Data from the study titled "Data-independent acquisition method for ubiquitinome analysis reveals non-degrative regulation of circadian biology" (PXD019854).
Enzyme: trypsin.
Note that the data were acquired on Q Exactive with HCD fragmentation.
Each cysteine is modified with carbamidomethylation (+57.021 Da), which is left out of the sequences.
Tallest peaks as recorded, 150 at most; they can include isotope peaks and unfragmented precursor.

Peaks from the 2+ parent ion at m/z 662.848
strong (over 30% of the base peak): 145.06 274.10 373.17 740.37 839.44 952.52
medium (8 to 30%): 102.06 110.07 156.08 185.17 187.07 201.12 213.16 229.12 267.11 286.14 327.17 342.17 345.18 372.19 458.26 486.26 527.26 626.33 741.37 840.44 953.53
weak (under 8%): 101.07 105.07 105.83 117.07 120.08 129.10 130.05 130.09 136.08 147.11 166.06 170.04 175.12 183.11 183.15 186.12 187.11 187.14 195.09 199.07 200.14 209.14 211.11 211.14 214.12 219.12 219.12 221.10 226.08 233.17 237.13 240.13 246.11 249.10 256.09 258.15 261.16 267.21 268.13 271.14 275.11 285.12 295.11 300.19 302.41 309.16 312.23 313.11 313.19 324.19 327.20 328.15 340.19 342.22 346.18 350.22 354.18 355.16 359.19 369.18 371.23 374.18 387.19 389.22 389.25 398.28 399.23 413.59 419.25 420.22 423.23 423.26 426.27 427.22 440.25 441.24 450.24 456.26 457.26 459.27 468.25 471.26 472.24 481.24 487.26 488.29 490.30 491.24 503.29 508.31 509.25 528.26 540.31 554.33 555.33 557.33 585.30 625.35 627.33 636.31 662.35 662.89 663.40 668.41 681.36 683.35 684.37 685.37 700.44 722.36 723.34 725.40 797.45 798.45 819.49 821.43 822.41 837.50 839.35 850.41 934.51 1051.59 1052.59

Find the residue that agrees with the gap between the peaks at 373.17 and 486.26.
The gap is 113.09, which matches leucine or isoleucine (L/I), residue mass 113.08.

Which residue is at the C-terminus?
H (histidine).

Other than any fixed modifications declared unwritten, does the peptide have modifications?
Yes, it bears a diglycine remnant of ubiquitin on K9.

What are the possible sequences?
1) SGEVLVNVK(+114.04)EH	99%

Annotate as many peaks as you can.
y1 +H 156.08; y2 +E 285.12; y3 +K(+114.04) 527.26; y4 +V 626.33; y5 +N 740.37; y6 +V 839.44; y6 2+ 420.22; y7 +L 952.52; y8 +V 1051.59; b2 +SG 145.06; b3 +E 274.10; b4 +V 373.17; b5 +L 486.26; b8 +VNV 798.45; y2-H2O 267.11; y3-H2O 509.25; y5-H2O 722.36; y5-NH3 723.34; y6-H2O 821.43; y6-NH3 822.41; y7-H2O 934.51; b3-H2O 256.09; b4-H2O 355.16; b5-H2O 468.25; b7-H2O 681.36; a2 117.07; a3 246.11; a4 345.18; a5 458.26; internal-VL-CO 185.17; internal-VN-CO 186.12; internal-GE 187.07; internal-EV-CO 201.12; internal-EV-H2O 211.11; internal-VL 213.16; internal-VN 214.12; internal-EV 229.12; internal-GEV-H2O 268.13; internal-GEV 286.14; internal-VLV 312.23; internal-VNV 313.19; internal-LVN 327.20; internal-VK(+114.04) 342.22; internal-K(+114.04)E-H2O 354.18; internal-K(+114.04)E 372.19; internal-GEVL 399.23; internal-VLVN 426.27; internal-NVK(+114.04) 456.26; internal-VK(+114.04)E 471.26; internal-VNVK(+114.04) 555.33; imm. E 102.06; imm. H 110.07; b3 isotope 275.11; a4 isotope 346.18; b4 isotope 374.18; internal-NVK(+114.04) isotope 457.26; a5 isotope 459.27; b5 isotope 487.26; y3 isotope 528.26; y4 isotope 627.33; y5 isotope 741.37; y6 isotope 840.44; y7 isotope 953.53; y8 isotope 1052.59